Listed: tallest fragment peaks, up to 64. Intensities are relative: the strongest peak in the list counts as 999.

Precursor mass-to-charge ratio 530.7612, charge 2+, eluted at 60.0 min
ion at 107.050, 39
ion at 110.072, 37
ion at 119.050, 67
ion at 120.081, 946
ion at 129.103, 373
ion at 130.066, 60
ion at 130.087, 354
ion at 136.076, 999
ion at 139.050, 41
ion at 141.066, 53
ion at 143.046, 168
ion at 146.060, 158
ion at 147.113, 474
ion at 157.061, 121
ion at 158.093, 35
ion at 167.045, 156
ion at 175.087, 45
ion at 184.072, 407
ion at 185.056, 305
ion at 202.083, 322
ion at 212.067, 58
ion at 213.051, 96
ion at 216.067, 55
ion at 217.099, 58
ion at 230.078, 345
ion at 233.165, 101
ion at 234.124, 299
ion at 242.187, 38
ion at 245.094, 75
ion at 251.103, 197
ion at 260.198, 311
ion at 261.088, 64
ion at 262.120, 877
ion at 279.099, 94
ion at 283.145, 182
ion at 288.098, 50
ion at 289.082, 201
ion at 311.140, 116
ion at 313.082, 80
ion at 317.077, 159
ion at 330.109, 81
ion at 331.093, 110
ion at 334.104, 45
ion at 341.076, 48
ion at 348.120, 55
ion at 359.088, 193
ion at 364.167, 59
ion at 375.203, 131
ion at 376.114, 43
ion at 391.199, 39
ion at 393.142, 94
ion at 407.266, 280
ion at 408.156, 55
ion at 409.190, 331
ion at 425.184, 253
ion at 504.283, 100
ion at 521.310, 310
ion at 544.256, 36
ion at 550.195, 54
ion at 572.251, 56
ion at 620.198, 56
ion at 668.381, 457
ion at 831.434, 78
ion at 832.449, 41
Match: NDYFNFLK - 0.99
Modified residues: none; Calculated monoisotopic mass: 1059.5025 Da; Precursor error: +5.0 ppm; Bond coverage: 6 of 7; Protein: Oligopeptidase F (pepF, A0A0B7GXV6); Protein positions: 557-564; Order not shown by the fragments: N1-D2
Annotated peaks: 136.076 -> Imm-Y | 120.081 -> Imm-F | 262.120 -> FN internal | 147.113 -> y1 | 668.381 -> y5 | 129.103 -> y1-H2O | 130.087 -> y1-NH3 | 230.078 -> b2 | 409.190 -> FNF internal | 202.083 -> a2 | 260.198 -> y2 | 521.310 -> y4 | 234.124 -> FN-CO internal | 407.266 -> y3 | 425.184 -> YFN internal | 251.103 -> DY-CO internal | 283.145 -> YF-CO internal | 375.203 -> NFL internal | 311.140 -> YF internal | 504.283 -> y4-NH3 | 213.051 -> b2-NH3 | 393.142 -> b3 | 279.099 -> DY internal | 831.434 -> y6 | 212.067 -> b2-H2O | 572.251 -> YFNF internal | 376.114 -> b3-NH3 | 242.187 -> y2-H2O

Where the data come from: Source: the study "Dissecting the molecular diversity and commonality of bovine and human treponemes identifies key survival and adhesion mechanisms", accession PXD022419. Sample details: material: cell pellet. Protease: trypsin. Acquisition instrument: Q Exactive.